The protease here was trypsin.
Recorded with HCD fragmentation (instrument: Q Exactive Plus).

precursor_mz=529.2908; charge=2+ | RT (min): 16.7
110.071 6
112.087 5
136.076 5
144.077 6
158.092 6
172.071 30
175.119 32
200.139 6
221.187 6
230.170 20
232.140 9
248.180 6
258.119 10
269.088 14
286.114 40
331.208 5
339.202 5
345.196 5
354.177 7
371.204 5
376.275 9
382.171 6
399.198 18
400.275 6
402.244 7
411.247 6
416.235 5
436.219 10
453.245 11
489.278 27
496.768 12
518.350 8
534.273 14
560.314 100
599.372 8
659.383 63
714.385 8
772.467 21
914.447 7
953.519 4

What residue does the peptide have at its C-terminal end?
R = arginine.

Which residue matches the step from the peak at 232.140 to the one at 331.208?
Observed 99.068, residue mass 99.068, matched to valine (V).

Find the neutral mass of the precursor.
It is 1056.567 Da, since (m/z − 1.00728) × 2 gives that value.

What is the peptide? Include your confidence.
NGNLVASAVGR, probability 0.99

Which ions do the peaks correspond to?
y1 +R = 175.119 | y2 +G = 232.140 | y3 +V = 331.208 | y4 +A = 402.244 | y5 +S = 489.278 | y6 +A = 560.314 | y7 +V = 659.383 | y8 +L = 772.467 | b2 +NG = 172.071 | b3 +N = 286.114 | b4 +L = 399.198 | y1-17 = 158.092 | b3-17 = 269.088 | b4-17 = 382.171 | a2 = 144.077 | a3 = 258.119 | a4 = 371.204 | immonium R-17 = 112.087